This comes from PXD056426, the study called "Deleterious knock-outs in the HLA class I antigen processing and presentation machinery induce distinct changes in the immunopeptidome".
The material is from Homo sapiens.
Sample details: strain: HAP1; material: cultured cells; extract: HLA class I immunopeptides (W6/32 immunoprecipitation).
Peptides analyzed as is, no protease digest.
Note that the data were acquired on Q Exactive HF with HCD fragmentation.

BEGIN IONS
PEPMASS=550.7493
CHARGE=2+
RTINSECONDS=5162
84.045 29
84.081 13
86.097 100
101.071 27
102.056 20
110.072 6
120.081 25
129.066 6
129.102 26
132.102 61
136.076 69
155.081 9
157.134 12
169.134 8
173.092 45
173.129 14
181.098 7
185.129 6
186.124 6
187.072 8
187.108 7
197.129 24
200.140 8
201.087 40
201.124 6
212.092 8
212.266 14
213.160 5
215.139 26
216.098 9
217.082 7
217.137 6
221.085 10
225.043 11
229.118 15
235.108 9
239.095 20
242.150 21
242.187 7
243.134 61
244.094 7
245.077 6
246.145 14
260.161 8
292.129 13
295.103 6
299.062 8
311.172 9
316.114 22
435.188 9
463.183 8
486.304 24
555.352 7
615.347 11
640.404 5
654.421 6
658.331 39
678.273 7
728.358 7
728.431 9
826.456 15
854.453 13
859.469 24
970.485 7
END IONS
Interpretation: AEDFSQYQL (firm, 99%)
Modified residues: none; Precursor error: +1.7 ppm; Share of listed intensity explained: 55%; Backbone bonds with an ion: 6 of 8; Protein match: Protein TALPID3 (KIAA0586, Q9BVV6); Residues: 1421-1429; Residues whose order the peaks leave open: A1-E2, S5-Q6
Explained peaks: immonium L/I = 86.097, immonium Y = 136.076, y2-NH3 = 243.134, y1 = 132.102, a2 = 173.092, b2 = 201.087, immonium E-H2O = 84.045, immonium Q = 101.071, immonium F = 120.081, b3 = 316.114, y2-H2O = 242.150, immonium E = 102.056, int QY = 292.129, a4 = 435.188, int FS = 235.108, int SQ = 216.098, y2 = 260.161, b4 = 463.183, b6 = 678.273, int ED-CO = 217.082, int ED = 245.077